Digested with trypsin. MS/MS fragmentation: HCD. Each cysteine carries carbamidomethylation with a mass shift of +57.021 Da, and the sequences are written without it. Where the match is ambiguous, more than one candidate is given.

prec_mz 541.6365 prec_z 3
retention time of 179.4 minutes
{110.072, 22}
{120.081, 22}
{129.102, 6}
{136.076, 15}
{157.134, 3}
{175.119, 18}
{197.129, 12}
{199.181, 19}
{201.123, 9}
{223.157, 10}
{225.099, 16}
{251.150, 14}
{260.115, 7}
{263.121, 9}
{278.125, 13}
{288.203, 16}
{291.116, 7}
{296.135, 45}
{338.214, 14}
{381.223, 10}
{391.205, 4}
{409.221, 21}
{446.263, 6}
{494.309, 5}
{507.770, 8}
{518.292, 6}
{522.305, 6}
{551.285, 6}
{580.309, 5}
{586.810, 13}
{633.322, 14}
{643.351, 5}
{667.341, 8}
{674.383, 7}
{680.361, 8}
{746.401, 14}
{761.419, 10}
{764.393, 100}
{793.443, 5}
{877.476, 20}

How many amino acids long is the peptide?
Its length is 14 residues.

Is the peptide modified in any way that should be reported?
Yes, modified as follows: cyclisation to pyroglutamate on the N-terminus.

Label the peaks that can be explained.
764.393 = y6, 296.135 = ASH internal, 110.072 = H immonium, 409.221 = IASH internal, 877.476 = y7, 175.119 = y1, 225.099 = SH internal, 288.203 = y2, 136.076 = Y immonium, 251.150 = HL internal, 338.214 = b3, 278.125 = ASH-H2O internal, 586.810 = y10^2, 197.129 = a2, 223.157 = HL-CO internal, 667.341 = y5, 507.770 = y8^2, 551.285 = y9^2, 522.305 = b10^2, 643.351 = y11^2, 580.309 = y4

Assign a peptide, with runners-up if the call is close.
[-17.0265]-QILIASHLPSYELR
Posterior probability: 0.99
Could also be: none found

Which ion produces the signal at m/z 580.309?
For m/z 580.309, the assignment is y4: the last 4 residues (YELR), charge 1+.